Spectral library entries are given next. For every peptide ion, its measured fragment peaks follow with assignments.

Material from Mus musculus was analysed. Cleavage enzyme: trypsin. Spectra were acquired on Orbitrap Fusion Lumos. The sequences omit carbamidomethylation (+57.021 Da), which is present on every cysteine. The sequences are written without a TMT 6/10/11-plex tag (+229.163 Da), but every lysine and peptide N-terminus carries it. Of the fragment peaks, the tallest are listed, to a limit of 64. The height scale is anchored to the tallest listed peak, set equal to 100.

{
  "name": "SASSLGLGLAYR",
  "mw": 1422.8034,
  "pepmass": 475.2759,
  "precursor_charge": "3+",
  "peak_mz": [120.081, 136.076, 143.118, 158.093, 171.113, 173.150, 175.119, 175.157, 176.160, 178.301, 188.160, 206.093, 207.113, 228.135, 230.171, 235.108, 235.119, 242.150, 248.181, 289.208, 317.203, 317.219, 318.216, 320.229, 321.156, 338.183, 343.255, 345.198, 358.229, 360.138, 360.245, 362.207, 376.276, 386.260, 388.132, 388.240, 392.194, 409.220, 416.250, 418.250, 447.277, 457.262, 463.308, 485.292, 493.796, 518.267, 522.305, 532.293, 534.309, 544.293, 562.304, 562.377, 568.367, 579.326, 586.378, 637.341, 647.393, 665.336, 675.388, 688.420, 692.410, 714.398, 732.410, 749.431],
  "i": [17.8, 26.5, 27.4, 13.7, 15.4, 9.0, 41.1, 5.6, 6.4, 4.4, 7.2, 7.1, 13.2, 6.1, 100.0, 3.7, 9.7, 11.6, 44.0, 5.3, 17.8, 5.6, 5.1, 3.6, 18.8, 8.8, 6.2, 4.7, 8.9, 8.5, 10.1, 5.0, 97.9, 5.8, 3.7, 32.2, 11.4, 21.9, 5.8, 4.7, 21.0, 15.0, 14.4, 4.1, 3.8, 4.4, 10.6, 5.2, 22.0, 37.6, 76.2, 6.2, 5.5, 74.7, 6.2, 5.4, 13.1, 4.2, 16.7, 3.8, 7.3, 4.3, 53.2, 25.3],
  "annotation": ["", "imm Y", "internal-LG-CO", "y1-NH3", "internal-LG", "", "y1", "", "", "", "", "", "internal-AY-CO", "internal-GLG", "cleaved tag", "internal-AY", "", "internal-GLA", "", "a1", "b1", "", "", "", "y2-NH3", "y2", "", "", "", "", "a2", "", "", "", "", "b2", "y3-NH3", "y3", "", "", "a3", "b3-H2O", "", "", "", "", "y4", "", "a4", "b4-H2O", "b4", "", "", "y5", "", "", "a5", "", "b5", "", "y6", "b6-H2O", "b6", "y7"]
}
Match confidence: 0.99